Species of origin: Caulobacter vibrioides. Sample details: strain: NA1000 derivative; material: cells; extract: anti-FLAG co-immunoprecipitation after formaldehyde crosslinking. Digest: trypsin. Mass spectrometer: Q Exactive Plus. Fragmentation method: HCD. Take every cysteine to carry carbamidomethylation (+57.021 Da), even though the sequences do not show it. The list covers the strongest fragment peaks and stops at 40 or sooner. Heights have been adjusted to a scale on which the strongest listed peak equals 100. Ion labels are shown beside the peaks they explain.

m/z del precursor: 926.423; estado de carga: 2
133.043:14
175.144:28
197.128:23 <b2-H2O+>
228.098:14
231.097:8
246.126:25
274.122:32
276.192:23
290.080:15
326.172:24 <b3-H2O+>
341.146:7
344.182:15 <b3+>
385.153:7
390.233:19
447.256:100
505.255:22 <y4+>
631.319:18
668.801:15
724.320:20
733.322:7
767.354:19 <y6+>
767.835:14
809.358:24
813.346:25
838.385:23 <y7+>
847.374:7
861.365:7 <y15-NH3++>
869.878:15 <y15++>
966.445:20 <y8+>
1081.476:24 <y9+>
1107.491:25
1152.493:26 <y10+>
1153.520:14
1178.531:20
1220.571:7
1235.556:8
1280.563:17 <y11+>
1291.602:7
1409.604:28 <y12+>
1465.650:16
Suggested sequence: LTEVEQADQAFDAQMR - 0.90
Modifications: none; Formula: C77H122N22O29S; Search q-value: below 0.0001; Residues whose order the peaks leave open: T2-E3, F11-D12, A13-R16